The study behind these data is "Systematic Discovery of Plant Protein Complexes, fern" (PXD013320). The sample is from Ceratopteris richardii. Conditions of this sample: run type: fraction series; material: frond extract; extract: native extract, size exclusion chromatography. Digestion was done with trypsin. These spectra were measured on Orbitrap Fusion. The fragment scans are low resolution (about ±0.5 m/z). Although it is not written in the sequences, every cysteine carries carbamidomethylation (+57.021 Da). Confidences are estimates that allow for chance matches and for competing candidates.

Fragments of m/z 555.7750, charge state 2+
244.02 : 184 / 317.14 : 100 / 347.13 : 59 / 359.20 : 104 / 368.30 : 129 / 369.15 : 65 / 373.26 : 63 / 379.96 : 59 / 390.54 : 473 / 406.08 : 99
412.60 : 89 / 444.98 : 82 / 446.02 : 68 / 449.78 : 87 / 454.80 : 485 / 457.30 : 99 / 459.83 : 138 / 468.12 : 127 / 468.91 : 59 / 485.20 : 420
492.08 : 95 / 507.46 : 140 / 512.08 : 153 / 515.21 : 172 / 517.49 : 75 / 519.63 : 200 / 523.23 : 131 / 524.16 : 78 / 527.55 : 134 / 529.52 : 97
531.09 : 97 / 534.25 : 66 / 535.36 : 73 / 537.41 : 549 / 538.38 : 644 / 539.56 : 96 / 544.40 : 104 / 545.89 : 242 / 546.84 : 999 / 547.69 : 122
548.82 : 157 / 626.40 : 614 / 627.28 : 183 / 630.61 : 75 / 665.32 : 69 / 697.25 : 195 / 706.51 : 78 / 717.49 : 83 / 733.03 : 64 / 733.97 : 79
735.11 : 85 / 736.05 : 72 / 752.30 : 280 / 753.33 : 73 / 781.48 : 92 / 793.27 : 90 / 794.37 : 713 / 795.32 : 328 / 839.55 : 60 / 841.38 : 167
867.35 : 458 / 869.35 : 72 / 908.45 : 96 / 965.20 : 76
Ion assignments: 244.02 (y2), 359.20 (y3), 626.40 (y6), 697.25 (y7), 794.37 (y8), 908.45 (y9), 454.80 (y9^2), 317.14 (b3), 485.20 (b5), 752.30 (b8), 867.35 (b9), 468.12 (b5-NH3), 546.84 (p-H2O^2), 627.28 (y6 iso1), 753.33 (b8 iso1), 795.32 (y8 iso1)
Best hit: SDNPAPGIDPK
Probability: 0.99
Mods: none; Formula: C47H75N13O18; Precursor error: +0.1 ppm; Backbone bonds with an ion: 6 of 10; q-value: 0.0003; Taxon: Ceratopteris richardii; Neutral mass: 1109.535 Da